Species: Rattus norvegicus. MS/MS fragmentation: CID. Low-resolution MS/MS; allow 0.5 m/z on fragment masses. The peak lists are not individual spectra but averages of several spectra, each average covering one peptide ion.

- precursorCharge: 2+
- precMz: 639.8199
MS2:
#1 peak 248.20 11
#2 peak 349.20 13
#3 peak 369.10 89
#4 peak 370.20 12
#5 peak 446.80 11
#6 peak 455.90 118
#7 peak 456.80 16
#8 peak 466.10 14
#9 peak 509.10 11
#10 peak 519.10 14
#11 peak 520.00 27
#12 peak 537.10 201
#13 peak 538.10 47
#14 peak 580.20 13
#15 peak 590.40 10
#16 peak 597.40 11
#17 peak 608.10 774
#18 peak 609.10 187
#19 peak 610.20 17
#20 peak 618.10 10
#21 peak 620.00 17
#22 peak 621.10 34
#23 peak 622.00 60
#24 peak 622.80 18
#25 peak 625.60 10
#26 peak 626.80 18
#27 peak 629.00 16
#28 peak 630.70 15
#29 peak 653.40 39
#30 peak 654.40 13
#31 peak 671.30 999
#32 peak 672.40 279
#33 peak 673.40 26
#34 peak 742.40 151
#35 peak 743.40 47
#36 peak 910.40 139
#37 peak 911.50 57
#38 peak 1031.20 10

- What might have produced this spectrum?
  Q[Gln->pyro-Glu]EQPAAPGPATTK
Est. probability: 99%

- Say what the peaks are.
    369.10 b3
  370.20 b3 isotope
  455.90 y10++
  537.10 b5
  538.10 b5 isotope
  608.10 b6
  609.10 b6 isotope
  653.40 y7-H2O
  654.40 y7-H2O isotope
  671.30 y7
  672.40 y7 isotope
  742.40 y8
  743.40 y8 isotope
  910.40 y10
  911.50 y10 isotope

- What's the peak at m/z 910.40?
  At m/z 910.40 the ion is y10, which denotes the last 10 residues (PAAPGPATTK), charge 1+.

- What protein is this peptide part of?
  Cell cycle exit and neuronal differentiation protein 1 (Cend1, Q5FVI4), residues 49 to 61.

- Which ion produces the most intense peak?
  Peak at m/z 671.30, assigned y7: the last 7 residues (PGPATTK), charge 1+.